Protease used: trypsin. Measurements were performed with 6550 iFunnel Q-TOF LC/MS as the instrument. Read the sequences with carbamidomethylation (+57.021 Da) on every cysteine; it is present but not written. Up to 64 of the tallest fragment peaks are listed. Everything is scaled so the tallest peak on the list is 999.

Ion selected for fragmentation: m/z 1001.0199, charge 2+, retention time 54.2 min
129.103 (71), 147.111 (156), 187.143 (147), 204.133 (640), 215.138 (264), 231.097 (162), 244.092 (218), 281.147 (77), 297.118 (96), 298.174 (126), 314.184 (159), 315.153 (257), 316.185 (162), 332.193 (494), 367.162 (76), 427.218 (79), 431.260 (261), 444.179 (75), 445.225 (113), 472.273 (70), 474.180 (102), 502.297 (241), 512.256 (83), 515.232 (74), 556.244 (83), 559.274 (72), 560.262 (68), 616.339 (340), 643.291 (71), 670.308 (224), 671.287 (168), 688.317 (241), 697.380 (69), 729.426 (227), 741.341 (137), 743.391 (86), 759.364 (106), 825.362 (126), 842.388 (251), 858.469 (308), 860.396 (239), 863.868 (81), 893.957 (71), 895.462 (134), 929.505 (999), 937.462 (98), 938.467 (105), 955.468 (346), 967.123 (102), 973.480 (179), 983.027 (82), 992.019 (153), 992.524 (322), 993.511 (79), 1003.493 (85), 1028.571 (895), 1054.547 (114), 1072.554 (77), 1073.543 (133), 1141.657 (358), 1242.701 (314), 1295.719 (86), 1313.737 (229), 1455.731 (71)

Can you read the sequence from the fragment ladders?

A neutral mass of 2000.025 Da follows from the precursor at m/z 1001.0199 with charge 2+.

y ions in order from the C-terminus, measured from water plus a proton (19.018):
y1 147.111: +128.093 = K
y2 204.133: +57.022 = G
y3 332.193: +128.060 = Q
y4 431.260: +99.067 = V
y5 502.297: +71.037 = A
y6 616.339: +114.042 = N
y7 729.426: +113.087 = L/I
y8 858.469: +129.043 = E
y9 929.505: +71.036 = A
y10 1028.571: +99.066 = V
y11 1141.657: +113.086 = L/I
y12 1242.701: +101.044 = T
y13 1313.737: +71.036 = A
Subtracting the last y ion from MH+: 687.30 = unidentified residues

With a proton (1.007) as the starting point, the b ladder from the N-terminus reads:
b2 215.138: +214.131 = maybe L/I + T; order not shown
b3 316.185: +101.047 = T
b4 445.225: +129.040 = E
b5 559.274: +114.049 = N
b6 688.317: +129.043 = E
b8 860.396: +172.079 = maybe A + T; order not shown
b9 973.480: +113.084 = L/I
b10 1072.554: +99.074 = V

Putting the steps together: [gap 214.131]TENEATLVAELNAVQGK. This is not a full sequence. I and L are not distinguished.

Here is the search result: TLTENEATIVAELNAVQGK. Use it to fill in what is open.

214.131 Da is TL, whose residues add up to 214.132.
Its calculated mass is 2000.043 Da, and the precursor gives 2000.025.

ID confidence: 99%
Annotated peaks:
* 129.103 = y(1)-H2O
* 147.111 = y(1)
* 187.143 = a(2)
* 204.133 = y(2)
* 215.138 = b(2)
* 231.097 = internal TE
* 244.092 = internal EN
* 298.174 = b(3)-H2O
* 314.184 = y(3)-H2O
* 316.185 = b(3)
* 332.193 = y(3)
* 427.218 = b(4)-H2O
* 431.260 = y(4)
* 445.225 = b(4)
* 474.180 = internal TENE
* 502.297 = y(5)
* 559.274 = b(5)
* 616.339 = y(6)
* 670.308 = b(6)-H2O
* 671.287 = b(6)-NH3
* 688.317 = b(6)
* 729.426 = y(7)
* 741.341 = b(7)-H2O
* 842.388 = b(8)-H2O
* 858.469 = y(8)
* 860.396 = b(8)
* 893.957 = y(17)++
* 929.505 = y(9)
* 955.468 = b(9)-H2O
* 973.480 = b(9)
* 992.019 = parent-H2O++
* 992.524 = parent-NH3++
* 1028.571 = y(10)
* 1054.547 = b(10)-H2O
* 1072.554 = b(10)
* 1141.657 = y(11)
* 1242.701 = y(12)
* 1295.719 = y(13)-H2O
* 1313.737 = y(13)